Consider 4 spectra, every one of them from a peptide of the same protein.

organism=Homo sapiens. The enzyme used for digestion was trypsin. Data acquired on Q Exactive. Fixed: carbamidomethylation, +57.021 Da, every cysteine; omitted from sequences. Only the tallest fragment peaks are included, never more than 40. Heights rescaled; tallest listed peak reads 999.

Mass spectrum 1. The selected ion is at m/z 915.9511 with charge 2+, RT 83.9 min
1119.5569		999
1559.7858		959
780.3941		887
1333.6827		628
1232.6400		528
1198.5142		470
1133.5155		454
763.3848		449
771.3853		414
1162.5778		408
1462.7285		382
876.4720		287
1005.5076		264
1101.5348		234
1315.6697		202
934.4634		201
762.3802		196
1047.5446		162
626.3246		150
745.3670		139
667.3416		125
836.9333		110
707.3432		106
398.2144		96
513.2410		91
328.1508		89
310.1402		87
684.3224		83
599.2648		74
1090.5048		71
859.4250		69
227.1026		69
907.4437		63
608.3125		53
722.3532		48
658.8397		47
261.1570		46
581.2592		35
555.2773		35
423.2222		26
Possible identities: {"(carb)-DLPETLNELHLDHNK": "90%"}
Ion assignments:
y9+ 1119.5569
y13+ 1559.7858
y13++ 780.3941
y11+ 1333.6827
y10+ 1232.6400
y6+ 763.3848
y13-H2O++ 771.3853
y12+ 1462.7285
y7+ 876.4720
y8+ 1005.5076
y9-H2O+ 1101.5348
y11-H2O+ 1315.6697
y5+ 626.3246
y6-H2O+ 745.3670
y11++ 667.3416
y14++ 836.9333
y3+ 398.2144
y4+ 513.2410
int. PET 328.1508
int. PET-H2O 310.1402
int. PETLNE 684.3224
b5+ 599.2648
int. PE 227.1026
precursor-NH3++ 907.4437
y5-H2O+ 608.3125
y11-NH3++ 658.8397
y2+ 261.1570
b5-H2O+ 581.2592
int. PETLN 555.2773

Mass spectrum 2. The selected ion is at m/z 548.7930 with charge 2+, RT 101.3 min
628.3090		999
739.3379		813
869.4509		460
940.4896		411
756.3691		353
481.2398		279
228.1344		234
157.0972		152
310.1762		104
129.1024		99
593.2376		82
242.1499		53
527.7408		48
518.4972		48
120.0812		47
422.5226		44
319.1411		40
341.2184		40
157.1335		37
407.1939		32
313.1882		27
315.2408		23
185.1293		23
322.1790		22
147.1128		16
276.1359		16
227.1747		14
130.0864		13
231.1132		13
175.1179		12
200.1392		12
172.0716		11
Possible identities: {"(carb)-LAIQFGNYK": "85%"}
Ion assignments:
y5+ 628.3090
y6-NH3+ 739.3379
y7+ 869.4509
y8+ 940.4896
y6+ 756.3691
y4+ 481.2398
b2+ 228.1344
b1+ 157.0972
y2+ 310.1762
a1+ 129.1024
int. IQ 242.1499
immonium F 120.0812
int. FGN 319.1411
b3+ 341.2184
int. AI-CO 157.1335
y3-NH3+ 407.1939
int. AIQ 313.1882
int. AI 185.1293
y1+ 147.1128
int. QF 276.1359
y1-NH3+ 130.0864
a2+ 200.1392
int. GN 172.0716

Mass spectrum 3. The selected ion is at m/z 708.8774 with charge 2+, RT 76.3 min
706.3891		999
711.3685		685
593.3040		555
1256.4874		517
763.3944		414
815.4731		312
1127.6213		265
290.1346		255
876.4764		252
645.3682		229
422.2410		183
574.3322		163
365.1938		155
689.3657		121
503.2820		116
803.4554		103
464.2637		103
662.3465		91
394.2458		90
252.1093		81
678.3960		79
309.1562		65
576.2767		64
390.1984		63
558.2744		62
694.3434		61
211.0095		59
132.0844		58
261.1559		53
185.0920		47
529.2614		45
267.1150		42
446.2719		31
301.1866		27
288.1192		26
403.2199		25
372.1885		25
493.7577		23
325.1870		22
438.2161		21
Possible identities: {"NHLVEIPPNLPSS": "99%"}
Ion assignments:
b6+ 706.3891
y7+ 711.3685
b5+ 593.3040
b10+ 1127.6213
y3+ 290.1346
int. IPPN 422.2410
b3+ 365.1938
b6-NH3+ 689.3657
b4+ 464.2637
b2+ 252.1093
a6+ 678.3960
int. PPN 309.1562
b5-NH3+ 576.2767
y7-NH3+ 694.3434
int. PS 185.0920
y4+ 403.2199
int. PNL 325.1870

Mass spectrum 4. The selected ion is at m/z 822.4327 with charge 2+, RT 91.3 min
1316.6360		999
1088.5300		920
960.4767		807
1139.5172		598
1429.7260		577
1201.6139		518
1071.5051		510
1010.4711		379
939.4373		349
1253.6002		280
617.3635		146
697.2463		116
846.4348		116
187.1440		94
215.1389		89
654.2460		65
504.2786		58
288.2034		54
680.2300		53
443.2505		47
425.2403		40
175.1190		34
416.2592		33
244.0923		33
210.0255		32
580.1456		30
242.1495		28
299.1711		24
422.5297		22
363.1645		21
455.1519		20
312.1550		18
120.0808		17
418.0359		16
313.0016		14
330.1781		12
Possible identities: {"TLLDLQNNDISELR": "99%"}
Ion assignments:
y11+ 1316.6360
y9+ 1088.5300
y8+ 960.4767
y12+ 1429.7260
y10+ 1201.6139
y9-NH3+ 1071.5051
b9-NH3+ 1010.4711
y5+ 617.3635
y7+ 846.4348
a2+ 187.1440
b2+ 215.1389
y4+ 504.2786
y2+ 288.2034
b4+ 443.2505
b4-H2O+ 425.2403
y1+ 175.1190
int. LQ 242.1495

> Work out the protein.
Biglycan (BGN, P21810).

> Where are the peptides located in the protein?
TLLDLQNNDISELR (93-106), NHLVEIPPNLPSS (148-160), DLPETLNELHLDHNK (226-240), LAIQFGNYK (359-367).

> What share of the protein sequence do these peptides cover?
Coverage 14% (51/368 residues).